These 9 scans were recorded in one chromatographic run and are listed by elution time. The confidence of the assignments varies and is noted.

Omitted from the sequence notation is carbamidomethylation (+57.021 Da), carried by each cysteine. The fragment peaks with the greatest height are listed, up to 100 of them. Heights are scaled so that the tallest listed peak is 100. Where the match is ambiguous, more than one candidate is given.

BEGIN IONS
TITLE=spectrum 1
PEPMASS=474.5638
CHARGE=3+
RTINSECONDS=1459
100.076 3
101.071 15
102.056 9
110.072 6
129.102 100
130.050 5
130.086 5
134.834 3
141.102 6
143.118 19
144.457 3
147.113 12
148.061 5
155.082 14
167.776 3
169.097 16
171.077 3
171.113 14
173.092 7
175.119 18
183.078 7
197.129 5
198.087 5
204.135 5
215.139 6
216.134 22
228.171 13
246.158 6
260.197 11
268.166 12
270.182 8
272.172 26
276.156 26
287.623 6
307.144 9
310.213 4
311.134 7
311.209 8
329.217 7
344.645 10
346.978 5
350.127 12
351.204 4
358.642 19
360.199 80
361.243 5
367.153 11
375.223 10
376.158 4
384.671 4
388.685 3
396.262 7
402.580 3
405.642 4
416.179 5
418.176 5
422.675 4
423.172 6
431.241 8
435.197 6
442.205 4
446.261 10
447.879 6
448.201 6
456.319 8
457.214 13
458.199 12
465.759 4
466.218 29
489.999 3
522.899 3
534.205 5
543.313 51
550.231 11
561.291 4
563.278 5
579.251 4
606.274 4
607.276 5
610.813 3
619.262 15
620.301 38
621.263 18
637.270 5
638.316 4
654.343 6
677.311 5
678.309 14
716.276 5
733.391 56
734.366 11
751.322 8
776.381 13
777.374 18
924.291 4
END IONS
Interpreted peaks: 148.061 -> y1+ +E | 276.156 -> y2+ +K | 375.223 -> y3+ +V | 446.261 -> y4+ +A | 543.313 -> y5+ +P | 637.270 -> b6+ | 376.158 -> b7++ +N | 130.050 -> y1-H2O+ | 654.343 -> y6-NH3+ | 183.078 -> b2-H2O+ | 311.134 -> b3-H2O+ | 619.262 -> b6-H2O+ | 367.153 -> b7-H2O++ | 102.056 -> a1+ | 173.092 -> a2+ | 101.071 -> Imm-Q | 110.072 -> Imm-H
Possible identities:
  EAQHGNNQPAVKE [99%]
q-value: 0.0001; Species: Staphylococcus aureus

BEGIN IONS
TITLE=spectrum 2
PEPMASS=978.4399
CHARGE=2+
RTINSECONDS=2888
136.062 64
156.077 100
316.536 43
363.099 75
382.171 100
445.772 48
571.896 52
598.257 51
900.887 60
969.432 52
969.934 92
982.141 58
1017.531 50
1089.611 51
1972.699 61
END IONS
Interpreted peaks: 156.077 -> y1+ +H | 382.171 -> y3+ +PE | 598.257 -> y5+ +ES | 900.887 -> b16++ | 969.432 -> prec-H2O++ | 969.934 -> prec-NH3++
Possible identities:
  NAINKRTDQSDDESPEH [60%]

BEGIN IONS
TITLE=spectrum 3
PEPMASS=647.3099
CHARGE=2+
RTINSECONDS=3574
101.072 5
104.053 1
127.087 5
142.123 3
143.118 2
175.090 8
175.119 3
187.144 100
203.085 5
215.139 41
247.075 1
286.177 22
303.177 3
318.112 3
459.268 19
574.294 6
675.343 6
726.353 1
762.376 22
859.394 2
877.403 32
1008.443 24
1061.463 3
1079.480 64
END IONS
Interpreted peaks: 175.119 -> y1+ +R | 303.177 -> y2+ +Q | 459.268 -> y4+ +GV | 574.294 -> y5+ +D | 675.343 -> y6+ +T | 762.376 -> y7+ +S | 877.403 -> y8+ +D | 1008.443 -> y9+ +M | 1079.480 -> y10+ +A | 215.139 -> b2+ +TI | 286.177 -> b3+ +A | 859.394 -> y8-H2O+ | 1061.463 -> y10-H2O+ | 187.144 -> a2+ | 175.090 -> int. AM-CO | 203.085 -> int. AM | 247.075 -> int. MD | 318.112 -> int. AMD | 101.072 -> Imm-Q | 104.053 -> Imm-M
Possible identities:
  TIAMDSTDGVQR [99%]
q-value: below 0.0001; Species: Staphylococcus aureus

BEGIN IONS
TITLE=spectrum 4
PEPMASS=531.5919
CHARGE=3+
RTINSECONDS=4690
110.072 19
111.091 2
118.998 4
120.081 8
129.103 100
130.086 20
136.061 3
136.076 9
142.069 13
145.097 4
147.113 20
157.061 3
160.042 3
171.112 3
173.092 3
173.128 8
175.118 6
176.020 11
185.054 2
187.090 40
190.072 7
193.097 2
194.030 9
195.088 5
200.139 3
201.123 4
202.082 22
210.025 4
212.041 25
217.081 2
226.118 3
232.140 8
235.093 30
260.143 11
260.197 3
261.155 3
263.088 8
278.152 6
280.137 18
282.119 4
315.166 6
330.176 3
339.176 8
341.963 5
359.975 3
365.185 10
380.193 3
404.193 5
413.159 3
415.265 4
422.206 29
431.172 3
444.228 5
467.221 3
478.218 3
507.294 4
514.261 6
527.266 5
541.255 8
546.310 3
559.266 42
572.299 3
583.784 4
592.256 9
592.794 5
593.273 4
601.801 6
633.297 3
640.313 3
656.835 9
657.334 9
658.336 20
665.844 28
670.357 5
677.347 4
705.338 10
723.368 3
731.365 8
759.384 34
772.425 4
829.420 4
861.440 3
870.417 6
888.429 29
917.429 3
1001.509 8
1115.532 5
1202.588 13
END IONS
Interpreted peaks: 147.113 -> y1+ +K | 278.152 -> y2+ +M | 365.185 -> y3+ +S | 422.206 -> y4+ +G | 559.266 -> y5+ +H | 280.137 -> y5++ | 658.336 -> y6+ +V | 759.384 -> y7+ +T | 380.193 -> y7++ | 888.429 -> y8+ +E | 1001.509 -> y9+ +I | 1202.588 -> y11+ +SN | 601.801 -> y11++ | 665.844 -> y12++ +K | 444.228 -> y12+++ | 731.365 -> y13++ +M | 263.088 -> b2+ +MM | 478.218 -> b4+ +KS | 592.256 -> b5+ +N | 705.338 -> b6+ +I | 129.103 -> y1-H2O+ | 130.086 -> y1-NH3+ | 260.143 -> y2-H2O+ | 404.193 -> y4-H2O+ | 541.255 -> y5-H2O+ | 870.417 -> y8-H2O+ | 592.794 -> y11-H2O++ | 593.273 -> y11-NH3++ | 656.835 -> y12-H2O++ | 657.334 -> y12-NH3++ | 187.090 -> b3-H2O++ | 917.429 -> b8-H2O+ | 235.093 -> a2+ | 677.347 -> a6+ | 173.128 -> int. TV-CO | 195.088 -> int. HG | 201.123 -> int. TV | 202.082 -> int. SN | 282.119 -> int. HGS | 315.166 -> int. SNI | 330.176 -> int. KSN | 413.159 -> int. HGSM | 110.072 -> Imm-H
Possible identities:
  MMKSNIETVHGSMK [99%]
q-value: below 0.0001

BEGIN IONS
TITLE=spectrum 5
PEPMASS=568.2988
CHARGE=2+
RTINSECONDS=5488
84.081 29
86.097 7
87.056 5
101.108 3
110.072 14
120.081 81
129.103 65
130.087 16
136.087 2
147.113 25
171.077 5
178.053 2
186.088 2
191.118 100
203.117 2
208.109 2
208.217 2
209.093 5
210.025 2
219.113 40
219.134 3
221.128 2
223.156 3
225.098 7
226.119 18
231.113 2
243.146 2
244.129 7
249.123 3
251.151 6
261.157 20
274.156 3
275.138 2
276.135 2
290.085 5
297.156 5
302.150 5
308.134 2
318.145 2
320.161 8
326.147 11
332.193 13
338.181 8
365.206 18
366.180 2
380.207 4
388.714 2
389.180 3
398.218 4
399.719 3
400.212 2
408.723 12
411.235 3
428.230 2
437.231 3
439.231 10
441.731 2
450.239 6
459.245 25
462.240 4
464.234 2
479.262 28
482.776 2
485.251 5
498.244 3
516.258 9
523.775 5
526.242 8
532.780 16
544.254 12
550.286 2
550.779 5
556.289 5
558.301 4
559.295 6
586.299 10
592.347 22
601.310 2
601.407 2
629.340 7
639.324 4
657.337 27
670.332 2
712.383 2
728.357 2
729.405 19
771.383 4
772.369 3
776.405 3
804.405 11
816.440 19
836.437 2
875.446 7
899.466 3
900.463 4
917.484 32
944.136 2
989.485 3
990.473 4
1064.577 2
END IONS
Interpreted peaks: 147.113 -> y1+ +K | 261.157 -> y2+ +N | 332.193 -> y3+ +A | 479.262 -> y4+ +F | 592.347 -> y5+ +L | 729.405 -> y6+ +H | 365.206 -> y6++ | 816.440 -> y7+ +S | 408.723 -> y7++ | 917.484 -> y8+ +T | 459.245 -> y8++ | 532.780 -> y9++ +F | 219.113 -> b2+ +AF | 320.161 -> b3+ +T | 544.254 -> b5+ +SH | 657.337 -> b6+ +L | 804.405 -> b7+ +F | 875.446 -> b8+ +A | 989.485 -> b9+ +N | 129.103 -> y1-H2O+ | 130.087 -> y1-NH3+ | 243.146 -> y2-H2O+ | 244.129 -> y2-NH3+ | 462.240 -> y4-NH3+ | 712.383 -> y6-NH3+ | 399.719 -> y7-H2O++ | 400.212 -> y7-NH3++ | 900.463 -> y8-NH3+ | 450.239 -> y8-H2O++ | 523.775 -> y9-H2O++ | 302.150 -> b3-H2O+ | 389.180 -> b4-H2O+ | 526.242 -> b5-H2O+ | 639.324 -> b6-H2O+ | 191.118 -> a2+ | 516.258 -> a5+ | 629.340 -> a6+ | 776.405 -> a7+ | 559.295 -> prec-H2O++ | 186.088 -> int. AN | 221.128 -> int. FT-CO | 223.156 -> int. HL-CO | 225.098 -> int. SH | 231.113 -> int. FT-H2O | 249.123 -> int. FT | 251.151 -> int. HL | 308.134 -> int. TSH-H2O | 326.147 -> int. TSH | 338.181 -> int. SHL | 398.218 -> int. HLF | 439.231 -> int. TSHL | 485.251 -> int. SHLF | 84.081 -> Imm-K-NH3 | 86.097 -> Imm-L/I | 87.056 -> Imm-N | 101.108 -> Imm-K | 110.072 -> Imm-H | 120.081 -> Imm-F
Possible identities:
  AFTSHLFANK [99%]
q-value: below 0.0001; Species: Staphylococcus aureus

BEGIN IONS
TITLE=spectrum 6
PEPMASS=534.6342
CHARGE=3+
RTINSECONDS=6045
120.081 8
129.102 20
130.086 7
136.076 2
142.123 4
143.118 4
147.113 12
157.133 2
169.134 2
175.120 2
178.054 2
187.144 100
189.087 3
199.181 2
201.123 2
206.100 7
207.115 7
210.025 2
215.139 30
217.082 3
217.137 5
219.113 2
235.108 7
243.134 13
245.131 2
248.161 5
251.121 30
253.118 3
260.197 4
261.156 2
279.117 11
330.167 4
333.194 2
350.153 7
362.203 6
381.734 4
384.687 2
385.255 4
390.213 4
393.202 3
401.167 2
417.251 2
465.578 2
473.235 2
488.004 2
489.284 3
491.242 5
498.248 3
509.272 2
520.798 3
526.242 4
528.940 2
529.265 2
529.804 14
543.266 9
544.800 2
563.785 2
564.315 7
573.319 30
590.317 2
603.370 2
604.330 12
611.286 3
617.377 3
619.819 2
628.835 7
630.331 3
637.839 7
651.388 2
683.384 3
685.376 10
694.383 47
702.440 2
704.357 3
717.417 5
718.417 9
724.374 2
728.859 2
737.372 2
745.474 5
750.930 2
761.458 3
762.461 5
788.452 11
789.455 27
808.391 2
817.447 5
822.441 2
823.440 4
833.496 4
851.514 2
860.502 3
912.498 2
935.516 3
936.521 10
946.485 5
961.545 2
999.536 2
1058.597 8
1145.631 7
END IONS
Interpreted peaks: 147.113 -> y1+ +K | 333.194 -> y2+ +W | 390.213 -> y3+ +G | 489.284 -> y4+ +V | 617.377 -> y5+ +K | 745.474 -> y6+ +K | 860.502 -> y7+ +D | 961.545 -> y8+ +T | 1058.597 -> y9+ +P | 529.804 -> y9++ | 1145.631 -> y10+ +S | 573.319 -> y10++ | 637.839 -> y11++ +E | 694.383 -> y12++ +L | 750.930 -> y13++ +I | 215.139 -> b2+ +TI | 129.102 -> y1-H2O+ | 130.086 -> y1-NH3+ | 520.798 -> y9-H2O++ | 564.315 -> y10-H2O++ | 628.835 -> y11-H2O++ | 685.376 -> y12-H2O++ | 187.144 -> a2+ | 189.087 -> int. ES-CO | 217.082 -> int. ES | 243.134 -> int. LE | 330.167 -> int. LES | 401.167 -> int. SPTD
Possible identities:
  TILESPTDKKVGWK [99%]
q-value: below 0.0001

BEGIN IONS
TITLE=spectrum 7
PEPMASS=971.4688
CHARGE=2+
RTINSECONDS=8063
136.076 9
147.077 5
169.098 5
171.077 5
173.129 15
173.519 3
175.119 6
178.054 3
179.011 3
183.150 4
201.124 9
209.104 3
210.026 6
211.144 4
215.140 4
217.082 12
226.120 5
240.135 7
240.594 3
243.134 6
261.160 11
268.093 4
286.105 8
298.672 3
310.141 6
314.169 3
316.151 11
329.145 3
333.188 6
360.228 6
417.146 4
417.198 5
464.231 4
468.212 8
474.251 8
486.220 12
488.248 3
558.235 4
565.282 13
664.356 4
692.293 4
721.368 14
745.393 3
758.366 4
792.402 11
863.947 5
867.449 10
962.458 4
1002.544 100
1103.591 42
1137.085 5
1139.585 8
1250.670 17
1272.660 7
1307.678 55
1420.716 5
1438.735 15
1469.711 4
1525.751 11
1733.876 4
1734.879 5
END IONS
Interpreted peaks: 175.119 -> y1+ +R | 333.188 -> y3+ +GT | 464.231 -> y4+ +M | 565.282 -> y5+ +T | 721.368 -> y7+ +GV | 792.402 -> y8+ +A | 1002.544 -> y10+ +PL | 1103.591 -> y11+ +T | 1250.670 -> y12+ +F | 1307.678 -> y13+ +G | 1438.735 -> y14+ +M | 1525.751 -> y15+ +S | 201.124 -> b2+ +SI | 316.151 -> b3+ +D | 417.198 -> b4+ +T | 692.293 -> b7+ +SMG | 1420.716 -> y14-H2O+ | 486.220 -> b5-H2O+ | 173.129 -> a2+ | 183.150 -> int. PL-CO | 211.144 -> int. PL | 217.082 -> int. DT
Possible identities:
  SIDTSMGFTPLAGVTMGTR [90%]
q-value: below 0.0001; Species: Staphylococcus aureus

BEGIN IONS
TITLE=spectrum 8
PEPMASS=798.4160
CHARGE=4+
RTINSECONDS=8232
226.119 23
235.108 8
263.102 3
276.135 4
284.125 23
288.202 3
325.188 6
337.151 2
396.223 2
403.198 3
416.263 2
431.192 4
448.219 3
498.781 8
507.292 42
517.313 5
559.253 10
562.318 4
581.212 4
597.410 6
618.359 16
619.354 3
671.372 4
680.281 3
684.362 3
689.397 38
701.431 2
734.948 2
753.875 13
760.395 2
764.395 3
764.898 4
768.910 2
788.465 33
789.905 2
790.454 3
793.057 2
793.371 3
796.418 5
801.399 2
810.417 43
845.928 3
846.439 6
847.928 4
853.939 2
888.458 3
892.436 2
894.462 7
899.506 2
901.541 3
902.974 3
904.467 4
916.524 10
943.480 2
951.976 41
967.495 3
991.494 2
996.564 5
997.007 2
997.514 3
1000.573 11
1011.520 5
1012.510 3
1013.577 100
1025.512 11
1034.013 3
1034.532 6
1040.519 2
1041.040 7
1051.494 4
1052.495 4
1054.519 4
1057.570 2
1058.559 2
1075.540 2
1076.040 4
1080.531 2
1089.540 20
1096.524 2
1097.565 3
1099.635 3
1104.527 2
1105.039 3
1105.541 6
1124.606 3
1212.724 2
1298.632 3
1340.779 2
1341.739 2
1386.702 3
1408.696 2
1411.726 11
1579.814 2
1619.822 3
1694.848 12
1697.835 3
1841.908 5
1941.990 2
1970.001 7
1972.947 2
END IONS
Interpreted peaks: 288.202 -> y2+ +LR | 416.263 -> y3+ +Q | 517.313 -> y4+ +T | 618.359 -> y5+ +T | 689.397 -> y6+ +A | 788.465 -> y7+ +V | 916.524 -> y8+ +Q | 1013.577 -> y9+ +P | 507.292 -> y9++ | 581.212 -> b5+ | 680.281 -> b6+ +V | 793.371 -> b7+ +L | 892.436 -> b8+ +V | 753.875 -> b13++ | 1619.822 -> b14+ +L | 810.417 -> b14++ | 894.462 -> b16++ +PA | 951.976 -> b17++ +D | 1025.512 -> b18++ +F | 1089.540 -> b19++ +Q | 899.506 -> y8-NH3+ | 498.781 -> y9-NH3++ | 1124.606 -> y10-NH3+ | 562.318 -> y10-H2O++ | 1386.702 -> y12-NH3+ | 1080.531 -> b19-H2O++ | 226.119 -> int. QP | 235.108 -> int. DF-CO | 263.102 -> int. DF | 276.135 -> int. FQ | 284.125 -> int. PAD | 325.188 -> int. PQV | 396.223 -> int. PQVA | 431.192 -> int. PADF | 559.253 -> int. PADFQ
Possible identities:
  HAPCDVLVVRTEELPADFQPQVATTQLR [99%]
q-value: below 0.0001; Species: Staphylococcus aureus

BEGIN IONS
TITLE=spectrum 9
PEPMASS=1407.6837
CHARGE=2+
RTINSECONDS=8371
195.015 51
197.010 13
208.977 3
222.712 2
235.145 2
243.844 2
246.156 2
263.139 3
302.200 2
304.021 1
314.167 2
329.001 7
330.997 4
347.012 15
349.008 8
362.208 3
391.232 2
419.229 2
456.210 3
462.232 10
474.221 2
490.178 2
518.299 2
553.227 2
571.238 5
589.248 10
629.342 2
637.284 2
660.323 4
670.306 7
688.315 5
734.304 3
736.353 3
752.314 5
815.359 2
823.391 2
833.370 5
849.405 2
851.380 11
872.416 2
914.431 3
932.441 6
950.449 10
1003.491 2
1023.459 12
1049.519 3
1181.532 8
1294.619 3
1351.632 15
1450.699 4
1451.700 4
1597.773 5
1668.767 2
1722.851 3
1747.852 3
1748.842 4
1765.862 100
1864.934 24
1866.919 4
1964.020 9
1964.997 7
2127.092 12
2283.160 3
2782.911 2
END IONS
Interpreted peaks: 246.156 -> y2+ +AR | 462.232 -> y4+ +SE | 1023.459 -> y8+ | 1181.532 -> y10+ +GT | 1294.619 -> y11+ +L | 1351.632 -> y12+ +G | 1450.699 -> y13+ +V | 1597.773 -> y14+ +F | 1765.862 -> y16+ +PA | 1864.934 -> y17+ +V | 1964.020 -> y18+ +V | 2283.160 -> y21+ +GVY | 589.248 -> b6+ | 688.315 -> b7+ +V | 851.380 -> b8+ +Y | 950.449 -> b9+ +V | 1049.519 -> b10+ +V | 1747.852 -> y16-H2O+ | 1748.842 -> y16-NH3+ | 571.238 -> b6-H2O+ | 670.306 -> b7-H2O+ | 833.370 -> b8-H2O+ | 932.441 -> b9-H2O+ | 660.323 -> a7+ | 823.391 -> a8+ | 235.145 -> int. VY-CO | 263.139 -> int. VY | 362.208 -> int. VYV | 419.229 -> int. GVYV | 1451.700 -> y13+ 13C
Possible identities:
  VDSTEGVYVVPAFVGLGTPYWDSEAR [99%]
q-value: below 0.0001; Species: Staphylococcus aureus

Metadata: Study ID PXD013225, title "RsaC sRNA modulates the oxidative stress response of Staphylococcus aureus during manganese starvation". Sample species: Staphylococcus aureus. The study examines how the atypical small RNA RsaC of Staphylococcus aureus controls the oxidative stress response, manganese import and nutritional immunity. Label-free proteomics compared cytoplasmic proteins of tested strains grown for 6 h in BHI or in manganese-depleted (chelex-treated) BHI with or without added MnCl2. Sample details: material: cytoplasmic proteins; method: label-free nanoLC-MS/MS. Digestion of the proteins employed trypsin.